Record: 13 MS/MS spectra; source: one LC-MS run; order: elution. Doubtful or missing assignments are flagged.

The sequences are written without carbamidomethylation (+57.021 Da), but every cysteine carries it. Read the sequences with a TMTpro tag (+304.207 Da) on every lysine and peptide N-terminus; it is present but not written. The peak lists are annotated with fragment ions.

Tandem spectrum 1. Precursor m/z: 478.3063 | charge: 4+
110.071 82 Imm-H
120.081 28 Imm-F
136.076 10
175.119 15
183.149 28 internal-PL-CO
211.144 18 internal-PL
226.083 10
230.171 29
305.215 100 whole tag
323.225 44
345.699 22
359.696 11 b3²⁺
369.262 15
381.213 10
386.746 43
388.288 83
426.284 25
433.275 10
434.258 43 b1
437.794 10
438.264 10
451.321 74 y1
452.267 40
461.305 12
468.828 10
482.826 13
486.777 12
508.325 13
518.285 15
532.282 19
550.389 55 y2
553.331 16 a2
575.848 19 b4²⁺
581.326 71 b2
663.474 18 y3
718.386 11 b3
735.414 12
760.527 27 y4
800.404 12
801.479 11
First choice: EFHKPLVK [near certain]
Cleavages seen: 7 of 7
Stretches of unproven order: none

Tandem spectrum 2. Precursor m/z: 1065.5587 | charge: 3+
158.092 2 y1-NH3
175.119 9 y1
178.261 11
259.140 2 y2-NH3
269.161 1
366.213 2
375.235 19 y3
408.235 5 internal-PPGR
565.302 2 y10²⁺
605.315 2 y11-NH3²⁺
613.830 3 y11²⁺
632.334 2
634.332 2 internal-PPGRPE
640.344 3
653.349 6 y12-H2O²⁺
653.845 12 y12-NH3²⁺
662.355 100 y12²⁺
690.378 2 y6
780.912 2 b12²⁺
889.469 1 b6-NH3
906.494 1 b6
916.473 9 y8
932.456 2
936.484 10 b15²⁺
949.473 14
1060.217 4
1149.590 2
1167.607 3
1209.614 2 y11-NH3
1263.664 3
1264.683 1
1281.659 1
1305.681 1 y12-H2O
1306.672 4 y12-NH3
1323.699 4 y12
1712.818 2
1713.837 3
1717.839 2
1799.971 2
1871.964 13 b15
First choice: ASEASRPIMAQNPVDPPGRPEVTDVTR [very likely]
Cleavages seen: 9 of 26
Taxon: Mus musculus
Stretches of unproven order: A1-R6, P7-N12, P13-D15, G18-R19, P20-E21, V22-D24, V25-T26

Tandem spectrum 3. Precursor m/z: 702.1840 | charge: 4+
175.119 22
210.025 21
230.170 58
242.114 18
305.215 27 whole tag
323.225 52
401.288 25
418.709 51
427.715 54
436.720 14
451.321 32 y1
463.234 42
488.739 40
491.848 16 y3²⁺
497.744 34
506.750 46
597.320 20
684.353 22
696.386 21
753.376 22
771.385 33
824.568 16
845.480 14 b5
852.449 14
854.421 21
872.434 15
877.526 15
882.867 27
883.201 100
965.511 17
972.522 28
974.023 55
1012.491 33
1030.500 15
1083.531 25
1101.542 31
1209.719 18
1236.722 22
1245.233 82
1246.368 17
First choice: GQQQVFKGLNDKVK [toss-up]

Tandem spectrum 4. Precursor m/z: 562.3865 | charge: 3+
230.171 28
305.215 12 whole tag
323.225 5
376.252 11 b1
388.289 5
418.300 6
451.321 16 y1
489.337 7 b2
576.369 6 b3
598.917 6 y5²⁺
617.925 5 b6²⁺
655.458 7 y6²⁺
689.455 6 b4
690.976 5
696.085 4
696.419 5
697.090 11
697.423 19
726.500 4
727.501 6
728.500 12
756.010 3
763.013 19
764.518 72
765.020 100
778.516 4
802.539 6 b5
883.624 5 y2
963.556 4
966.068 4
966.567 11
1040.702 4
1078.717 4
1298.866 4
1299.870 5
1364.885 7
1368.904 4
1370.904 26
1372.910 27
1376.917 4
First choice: ALSLLKK [very likely]
Cleavages seen: 6 of 6
Taxon: Mus musculus
Stretches of unproven order: none

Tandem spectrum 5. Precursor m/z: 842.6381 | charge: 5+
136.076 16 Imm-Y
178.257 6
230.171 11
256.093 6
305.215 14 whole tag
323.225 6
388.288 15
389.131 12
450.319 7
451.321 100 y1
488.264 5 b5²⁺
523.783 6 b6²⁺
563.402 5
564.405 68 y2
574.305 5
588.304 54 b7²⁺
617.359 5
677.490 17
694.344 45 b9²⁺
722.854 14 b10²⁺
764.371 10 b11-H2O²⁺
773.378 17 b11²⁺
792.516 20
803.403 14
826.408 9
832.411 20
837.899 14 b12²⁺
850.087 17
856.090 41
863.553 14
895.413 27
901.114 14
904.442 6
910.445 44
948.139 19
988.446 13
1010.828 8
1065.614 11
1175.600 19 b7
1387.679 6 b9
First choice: QREEQAEPDGTEVADKAGYLM[Oxidation]GLNSAEMLK [toss-up]; QREEQAEPDGTEVADKAGYLMGLNSAEM[Oxidation]LK [long shot]
Positional isomers that this scan does not fully resolve.
Taxon: Mus musculus

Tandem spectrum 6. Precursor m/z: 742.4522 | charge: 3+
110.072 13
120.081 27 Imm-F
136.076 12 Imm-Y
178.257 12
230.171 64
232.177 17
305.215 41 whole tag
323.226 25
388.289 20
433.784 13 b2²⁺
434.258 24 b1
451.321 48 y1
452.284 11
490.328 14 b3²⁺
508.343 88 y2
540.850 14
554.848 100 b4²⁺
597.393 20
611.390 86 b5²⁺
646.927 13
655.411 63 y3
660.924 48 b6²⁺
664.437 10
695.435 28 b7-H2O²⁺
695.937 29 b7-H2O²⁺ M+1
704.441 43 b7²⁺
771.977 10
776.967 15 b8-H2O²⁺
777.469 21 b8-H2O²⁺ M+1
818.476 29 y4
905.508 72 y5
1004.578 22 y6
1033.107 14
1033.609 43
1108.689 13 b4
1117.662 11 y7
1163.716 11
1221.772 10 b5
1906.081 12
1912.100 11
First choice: EKLELVSYFGK [near certain]
Cleavages seen: 10 of 10
Taxon: Mus musculus
Stretches of unproven order: none

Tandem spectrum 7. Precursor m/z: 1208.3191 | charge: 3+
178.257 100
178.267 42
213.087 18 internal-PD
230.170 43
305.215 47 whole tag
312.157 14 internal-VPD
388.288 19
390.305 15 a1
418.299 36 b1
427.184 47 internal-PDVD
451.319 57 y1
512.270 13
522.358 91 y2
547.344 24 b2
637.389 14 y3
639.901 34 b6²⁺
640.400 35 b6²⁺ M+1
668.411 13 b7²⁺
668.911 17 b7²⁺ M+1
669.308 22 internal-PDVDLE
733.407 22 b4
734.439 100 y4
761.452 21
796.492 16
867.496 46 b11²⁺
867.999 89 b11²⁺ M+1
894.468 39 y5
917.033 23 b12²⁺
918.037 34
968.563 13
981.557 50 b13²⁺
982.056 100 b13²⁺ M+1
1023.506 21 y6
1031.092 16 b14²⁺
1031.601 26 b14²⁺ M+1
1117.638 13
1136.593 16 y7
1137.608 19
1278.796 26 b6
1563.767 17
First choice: LEGELKGPSVDVEVPDVDLECPDAK [near certain]
Cleavages seen: 16 of 24
Taxon: Mus musculus
Stretches of unproven order: G3-E4, L5-K6, P8-D11, P15-D18

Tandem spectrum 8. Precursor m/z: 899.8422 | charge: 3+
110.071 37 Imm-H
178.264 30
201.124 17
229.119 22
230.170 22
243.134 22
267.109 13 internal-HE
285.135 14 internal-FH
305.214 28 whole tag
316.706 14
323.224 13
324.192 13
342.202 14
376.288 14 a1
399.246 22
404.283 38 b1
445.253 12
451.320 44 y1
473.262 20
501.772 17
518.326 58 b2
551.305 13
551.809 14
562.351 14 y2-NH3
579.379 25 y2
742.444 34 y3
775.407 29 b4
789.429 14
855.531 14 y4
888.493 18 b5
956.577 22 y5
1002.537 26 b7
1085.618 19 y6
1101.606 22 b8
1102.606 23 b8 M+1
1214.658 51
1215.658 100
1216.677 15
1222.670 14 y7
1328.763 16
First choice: VNPCIGGVILFHETLYQK isolated at M+1 [very likely]
Cleavages seen: 13 of 17
Stretches of unproven order: P3-C4, I9-F11

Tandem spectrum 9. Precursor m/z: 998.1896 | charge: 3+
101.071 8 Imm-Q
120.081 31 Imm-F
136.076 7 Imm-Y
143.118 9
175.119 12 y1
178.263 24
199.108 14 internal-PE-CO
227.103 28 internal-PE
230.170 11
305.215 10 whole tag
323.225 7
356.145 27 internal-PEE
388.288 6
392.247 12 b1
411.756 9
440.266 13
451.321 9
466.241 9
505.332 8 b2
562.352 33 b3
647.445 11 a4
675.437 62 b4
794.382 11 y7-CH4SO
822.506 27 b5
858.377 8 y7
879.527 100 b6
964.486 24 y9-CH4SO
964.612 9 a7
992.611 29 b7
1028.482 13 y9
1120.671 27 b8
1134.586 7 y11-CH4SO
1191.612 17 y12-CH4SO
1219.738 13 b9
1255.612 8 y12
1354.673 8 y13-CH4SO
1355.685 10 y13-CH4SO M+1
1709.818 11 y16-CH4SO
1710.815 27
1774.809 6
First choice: SLGLFGIQVPEEYGGLGLSNTM[Oxidation]YAR [near certain]
Cleavages seen: 13 of 24
Taxon: Mus musculus
Stretches of unproven order: P10-Y13, G14-L16, G17-L18, S19-A24

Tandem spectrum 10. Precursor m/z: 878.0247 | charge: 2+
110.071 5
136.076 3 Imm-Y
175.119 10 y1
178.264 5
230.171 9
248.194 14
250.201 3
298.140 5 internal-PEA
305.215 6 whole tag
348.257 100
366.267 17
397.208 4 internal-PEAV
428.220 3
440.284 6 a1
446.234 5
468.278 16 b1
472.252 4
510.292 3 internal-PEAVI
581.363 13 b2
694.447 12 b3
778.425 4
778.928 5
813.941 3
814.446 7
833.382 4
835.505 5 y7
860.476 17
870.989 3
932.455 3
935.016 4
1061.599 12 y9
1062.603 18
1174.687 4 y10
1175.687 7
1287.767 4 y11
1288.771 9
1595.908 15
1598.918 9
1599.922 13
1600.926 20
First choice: YLLPEAVITYIR [very likely]
Cleavages seen: 5 of 11
Taxon: Mus musculus
Stretches of unproven order: P4-E5, A6-I11

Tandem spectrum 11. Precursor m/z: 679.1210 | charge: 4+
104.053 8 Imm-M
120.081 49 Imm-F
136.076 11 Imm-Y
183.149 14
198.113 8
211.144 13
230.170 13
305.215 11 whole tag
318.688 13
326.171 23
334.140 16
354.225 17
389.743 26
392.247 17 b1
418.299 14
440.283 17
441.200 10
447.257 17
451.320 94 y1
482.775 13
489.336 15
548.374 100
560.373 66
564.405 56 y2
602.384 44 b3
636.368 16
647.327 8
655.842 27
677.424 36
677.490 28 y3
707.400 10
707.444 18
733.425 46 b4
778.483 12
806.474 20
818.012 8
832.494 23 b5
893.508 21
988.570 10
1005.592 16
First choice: SPLMVNSNYYAMDFVLIK [very likely]
Cleavages seen: 7 of 17
Taxon: Mus musculus
Stretches of unproven order: P2-L3, N6-V15

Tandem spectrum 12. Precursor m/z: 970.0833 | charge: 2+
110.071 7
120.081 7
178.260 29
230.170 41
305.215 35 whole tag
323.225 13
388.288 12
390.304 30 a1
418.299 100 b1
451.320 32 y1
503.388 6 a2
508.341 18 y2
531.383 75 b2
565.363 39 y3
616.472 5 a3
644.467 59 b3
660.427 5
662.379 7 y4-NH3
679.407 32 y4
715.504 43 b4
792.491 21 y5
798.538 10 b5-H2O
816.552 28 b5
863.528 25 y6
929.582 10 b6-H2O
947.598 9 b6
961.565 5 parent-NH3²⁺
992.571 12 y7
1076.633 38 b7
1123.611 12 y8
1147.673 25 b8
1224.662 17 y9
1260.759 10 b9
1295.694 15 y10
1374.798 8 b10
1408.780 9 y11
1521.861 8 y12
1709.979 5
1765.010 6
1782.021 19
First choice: LLLATMEALNGGK [near certain]
Cleavages seen: 12 of 12
Taxon: Mus musculus
Stretches of unproven order: none

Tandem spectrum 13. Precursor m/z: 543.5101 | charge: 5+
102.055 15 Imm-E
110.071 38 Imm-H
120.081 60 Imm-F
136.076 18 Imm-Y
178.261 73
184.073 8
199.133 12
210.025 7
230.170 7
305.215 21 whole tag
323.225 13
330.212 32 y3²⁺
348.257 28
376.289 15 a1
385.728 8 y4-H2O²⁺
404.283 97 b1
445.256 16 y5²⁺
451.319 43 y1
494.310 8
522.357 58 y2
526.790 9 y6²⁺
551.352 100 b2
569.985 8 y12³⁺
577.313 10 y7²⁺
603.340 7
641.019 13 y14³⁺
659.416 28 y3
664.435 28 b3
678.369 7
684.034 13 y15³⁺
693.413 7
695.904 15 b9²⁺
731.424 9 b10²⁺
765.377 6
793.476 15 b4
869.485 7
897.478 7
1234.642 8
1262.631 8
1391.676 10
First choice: VFLENVIRDAVTYTEHAK [near certain]
Cleavages seen: 13 of 17
Stretches of unproven order: N5-V6, I7-D9, T14-E15

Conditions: Sample organism: Mus musculus. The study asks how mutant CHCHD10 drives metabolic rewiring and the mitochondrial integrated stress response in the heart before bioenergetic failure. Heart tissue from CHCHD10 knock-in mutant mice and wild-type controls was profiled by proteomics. The sample: material: heart. Enzymatic digestion was performed using trypsin. Instrument and fragmentation method: Orbitrap Fusion Lumos, HCD.